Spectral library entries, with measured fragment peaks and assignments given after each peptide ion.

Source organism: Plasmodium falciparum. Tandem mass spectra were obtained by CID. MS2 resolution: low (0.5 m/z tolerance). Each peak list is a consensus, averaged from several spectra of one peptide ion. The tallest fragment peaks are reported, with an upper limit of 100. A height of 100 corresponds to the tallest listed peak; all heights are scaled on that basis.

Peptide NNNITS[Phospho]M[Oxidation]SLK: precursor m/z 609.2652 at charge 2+
195.1 : 3; 211.4 : 2
212.1 : 2 = b(2)-NH3; 229.1 : 9 = b(2)
230.0 : 2; 285.1 : 2
326.2 : 5 = b(3)-NH3; 343.2 : 9 = b(3)
344.1 : 2; 347.1 : 5
355.1 : 5; 411.2 : 3
428.3 : 5 = a(4); 438.6 : 2
439.3 : 4 = b(4)-NH3; 444.2 : 2
456.3 : 21 = b(4); 457.2 : 6 = b(4) M+1
476.2 : 2; 479.4 : 1
480.4 : 2; 486.3 : 1
490.0 : 1; 492.0 : 3
493.6 : 2; 494.4 : 6 = y(4)
495.1 : 2; 495.8 : 4
519.4 : 3; 523.2 : 3
524.1 : 1; 525.0 : 2
525.7 : 6; 528.7 : 4
533.7 : 2; 534.4 : 6
537.0 : 4; 539.3 : 3 = b(5)-H2O
540.4 : 4 = b(5)-NH3; 541.4 : 4
543.0 : 30; 543.9 : 3
546.4 : 2; 547.3 : 3
548.6 : 4; 549.3 : 2
551.4 : 100; 552.5 : 16
555.2 : 2; 568.7 : 5
590.1 : 4; 591.1 : 9
591.8 : 13; 592.5 : 35
599.6 : 9; 600.8 : 86
601.9 : 3; 625.5 : 3
626.7 : 2; 639.1 : 3
646.4 : 15; 647.4 : 3
653.9 : 3; 655.9 : 6
661.2 : 16 = y(5); 662.3 : 1 = y(5) M+1
664.4 : 13 = y(6)-H3PO4; 665.3 : 4 = y(6)-H3PO4 M+1
694.0 : 3; 722.5 : 2
730.3 : 3; 756.3 : 2
759.8 : 2; 760.8 : 2
762.3 : 34 = y(6); 763.4 : 6 = y(6) M+1
773.3 : 3 = b(7)-H3PO4; 776.8 : 3
781.4 : 1; 858.5 : 1
860.4 : 1 = b(8)-H3PO4; 875.2 : 11 = y(7)
876.4 : 4; 892.6 : 2
938.4 : 4; 939.4 : 2
955.4 : 5; 956.3 : 4
957.4 : 2; 972.7 : 2
973.5 : 3 = b(9)-H3PO4; 974.4 : 2 = b(9)-H3PO4 M+1
989.5 : 12 = y(8); 990.4 : 6 = y(8) M+1
1019.0 : 2; 1037.2 : 3
1053.4 : 2 = b(9)-H2O; 1054.3 : 2 = b(9)-NH3
1071.5 : 3 = b(9); 1114.5 : 2
Probability: 90%

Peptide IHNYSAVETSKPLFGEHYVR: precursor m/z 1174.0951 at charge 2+
574.4 : 20 = y(4); 672.4 : 6
760.4 : 15 = y(6); 761.5 : 7 = y(6) M+1
768.5 : 7 = b(7)-NH3; 801.5 : 3
902.6 : 4; 907.6 : 16 = y(7)
997.6 : 9 = b(9)-H2O; 1015.6 : 14 = b(9)
1016.6 : 8 = b(9) M+1; 1040.8 : 16
1049.4 : 61 = y(18) 2+; 1050.2 : 23
1067.7 : 8; 1077.5 : 10
1084.7 : 12; 1085.6 : 9
1092.5 : 3; 1099.7 : 7 = y(9)-H2O
1100.8 : 11; 1102.5 : 14 = b(10)
1103.7 : 11 = b(10) M+1; 1109.2 : 11
1117.0 : 74; 1118.6 : 100
1119.7 : 26; 1120.7 : 6
1123.6 : 10; 1135.4 : 15
1137.0 : 11; 1230.6 : 31 = b(11)
1245.8 : 21 = y(10); 1246.7 : 16 = y(10) M+1
1247.8 : 4; 1332.7 : 33 = y(11)
1333.7 : 22 = y(11) M+1; 1334.8 : 6
1415.7 : 4 = y(12)-H2O; 1433.8 : 33 = y(12)
1434.7 : 32 = y(12) M+1; 1435.8 : 13
1544.8 : 6 = y(13)-H2O; 1562.8 : 44 = y(13)
1563.9 : 32 = y(13) M+1; 1564.8 : 19
1661.8 : 17 = y(14); 1662.9 : 17 = y(14) M+1
1664.0 : 6; 1733.0 : 11 = y(15)
1734.0 : 9 = y(15) M+1; 1774.0 : 9 = b(16)
1775.0 : 7 = b(16) M+1; 1820.0 : 13 = y(16)
1821.0 : 13 = y(16) M+1; 1822.0 : 7
1912.0 : 3; 1983.1 : 6 = y(17)
1984.1 : 6 = y(17) M+1
Probability: 99%